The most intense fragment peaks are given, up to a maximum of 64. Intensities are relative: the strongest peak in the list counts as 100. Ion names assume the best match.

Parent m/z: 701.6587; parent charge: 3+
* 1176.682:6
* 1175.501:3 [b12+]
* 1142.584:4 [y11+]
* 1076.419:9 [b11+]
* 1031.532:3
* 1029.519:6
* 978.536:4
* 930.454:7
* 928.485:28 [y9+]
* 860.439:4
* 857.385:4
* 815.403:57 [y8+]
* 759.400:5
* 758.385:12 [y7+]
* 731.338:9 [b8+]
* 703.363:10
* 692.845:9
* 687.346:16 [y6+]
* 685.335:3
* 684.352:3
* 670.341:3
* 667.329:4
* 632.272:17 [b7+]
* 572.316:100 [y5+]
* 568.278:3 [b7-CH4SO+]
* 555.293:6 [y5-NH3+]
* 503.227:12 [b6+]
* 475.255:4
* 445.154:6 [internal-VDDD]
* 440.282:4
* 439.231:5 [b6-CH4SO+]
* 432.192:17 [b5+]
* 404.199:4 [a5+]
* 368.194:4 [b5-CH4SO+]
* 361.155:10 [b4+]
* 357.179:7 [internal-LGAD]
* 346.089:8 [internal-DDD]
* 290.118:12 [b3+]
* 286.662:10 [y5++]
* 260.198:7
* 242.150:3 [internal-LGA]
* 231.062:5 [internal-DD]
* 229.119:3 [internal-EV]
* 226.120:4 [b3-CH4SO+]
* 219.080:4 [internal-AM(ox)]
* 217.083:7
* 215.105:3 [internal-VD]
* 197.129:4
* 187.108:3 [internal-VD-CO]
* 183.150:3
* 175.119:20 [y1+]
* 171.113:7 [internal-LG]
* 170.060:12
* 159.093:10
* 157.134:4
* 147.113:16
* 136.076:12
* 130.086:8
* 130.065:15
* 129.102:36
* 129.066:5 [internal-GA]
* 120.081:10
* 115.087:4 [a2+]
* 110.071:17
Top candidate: AAM(ox)AAAEVDDDVLGADPTAQR (0.99)
Modifications: oxidation on M3
Monoisotopic mass: 2101.9586 Da
Mass error: -2.1 ppm
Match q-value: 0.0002
Observed mass: 2101.954 Da
Order not shown by the fragments: A1-M3, P17-Q20

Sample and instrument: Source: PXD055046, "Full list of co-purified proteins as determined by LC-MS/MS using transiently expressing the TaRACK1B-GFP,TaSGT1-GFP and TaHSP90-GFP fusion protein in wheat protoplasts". The origin of the sample is Triticum aestivum. Experimental condition: material: protoplasts; genotype: transient expression of TaSGT1-GFP; treatment: bait TaSGT1-GFP; time: 16 h after transfection; extract: immunoprecipitation eluate. Digestion enzyme: trypsin. Peptide fragmentation: HCD.